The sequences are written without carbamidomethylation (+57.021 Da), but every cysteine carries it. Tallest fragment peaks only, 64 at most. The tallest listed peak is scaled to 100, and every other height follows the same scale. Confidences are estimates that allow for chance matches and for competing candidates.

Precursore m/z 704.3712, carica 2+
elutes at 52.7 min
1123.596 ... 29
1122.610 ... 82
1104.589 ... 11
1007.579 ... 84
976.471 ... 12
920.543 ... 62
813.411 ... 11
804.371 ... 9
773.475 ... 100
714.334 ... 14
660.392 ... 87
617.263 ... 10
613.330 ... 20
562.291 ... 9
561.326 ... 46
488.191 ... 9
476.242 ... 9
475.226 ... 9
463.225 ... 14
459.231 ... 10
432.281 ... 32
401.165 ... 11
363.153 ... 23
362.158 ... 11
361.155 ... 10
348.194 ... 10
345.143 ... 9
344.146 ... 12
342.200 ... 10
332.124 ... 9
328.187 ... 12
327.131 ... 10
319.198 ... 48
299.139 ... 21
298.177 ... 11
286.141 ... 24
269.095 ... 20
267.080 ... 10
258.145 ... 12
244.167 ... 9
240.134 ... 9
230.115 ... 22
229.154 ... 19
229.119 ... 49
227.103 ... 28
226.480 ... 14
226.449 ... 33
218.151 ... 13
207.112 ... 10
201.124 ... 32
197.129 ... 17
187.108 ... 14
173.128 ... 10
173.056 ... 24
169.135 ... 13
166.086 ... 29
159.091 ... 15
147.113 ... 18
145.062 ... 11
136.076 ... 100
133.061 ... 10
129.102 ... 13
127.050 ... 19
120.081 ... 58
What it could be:
1) GDLDSFLVEITAK	99%
Precursor mass error: -1.0 ppm
Bond coverage: 11 of 12
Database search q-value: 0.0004
Order not fixed by the main ion series: G1-D2
Ions assigned:
* 120.081 = imm F
* 129.102 = y1-H2O
* 145.062 = a2
* 147.113 = y1
* 173.056 = b2
* 201.124 = y2-NH3
* 218.151 = y2
* 229.119 = int DL
* 258.145 = a3
* 286.141 = b3
* 319.198 = y3
* 344.146 = int DLD
* 348.194 = int SFL
* 401.165 = b4
* 432.281 = y4
* 488.191 = b5
* 561.326 = y5
* 617.263 = b6-H2O
* 660.392 = y6
* 773.475 = y7
* 920.543 = y8
* 976.471 = b9
* 1007.579 = y9
* 1104.589 = y10-H2O
* 1122.610 = y10

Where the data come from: Sample conditions: organism: Mycobacterium smegmatis; material: cell lysate immunoprecipitate; treatment: anti-FLAG pull-down; time: 12 h growth. Digestion was done with trypsin. Acquired on orbitrap with HCD.